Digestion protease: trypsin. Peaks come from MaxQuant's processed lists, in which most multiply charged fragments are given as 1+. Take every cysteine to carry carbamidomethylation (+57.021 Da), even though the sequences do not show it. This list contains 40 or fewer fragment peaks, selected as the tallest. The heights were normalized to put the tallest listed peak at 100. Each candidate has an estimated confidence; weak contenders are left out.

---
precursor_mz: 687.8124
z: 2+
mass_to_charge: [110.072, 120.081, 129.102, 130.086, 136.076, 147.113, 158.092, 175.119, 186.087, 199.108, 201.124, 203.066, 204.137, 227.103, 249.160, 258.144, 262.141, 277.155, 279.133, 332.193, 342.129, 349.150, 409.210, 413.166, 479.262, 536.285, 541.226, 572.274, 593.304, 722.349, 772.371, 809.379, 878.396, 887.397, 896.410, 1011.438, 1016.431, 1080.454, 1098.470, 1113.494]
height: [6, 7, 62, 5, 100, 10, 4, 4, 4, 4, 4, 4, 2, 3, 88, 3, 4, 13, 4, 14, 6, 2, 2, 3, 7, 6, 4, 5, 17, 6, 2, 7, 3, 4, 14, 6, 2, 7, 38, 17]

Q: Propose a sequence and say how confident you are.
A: YISDSSEGGFGQK
Assignment confidence: almost certain

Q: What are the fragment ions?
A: y1+ 147.113; y3+ 332.193; y4+ 479.262; y5+ 536.285; y6+ 593.304; y7+ 722.349; y8+ 809.379; y9+ 896.410; y10+ 1011.438; y11+ 1098.470; b2+ 277.155; y1-H2O+ 129.102; y1-NH3+ 130.086; y2-NH3+ 258.144; y9-H2O+ 878.396; y11-H2O+ 1080.454; y11-NH3++ 541.226; a2+ 249.160; internal GQ-CO 158.092; internal GQ 186.087; internal IS 201.124; internal SD 203.066; imm. F 120.081; imm. Y 136.076

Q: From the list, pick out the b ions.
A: b2.

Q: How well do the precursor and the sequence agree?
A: The theoretical m/z is 687.8122, which gives an error of +0.2 ppm.

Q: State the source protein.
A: Protein Skeletor, isoforms B/C isoform X1 (LOC118270244, A0A9R0D688, Spodoptera frugiperda), residues 575 to 587; it is shared, with other genes numbering 2.

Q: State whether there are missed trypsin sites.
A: Zero.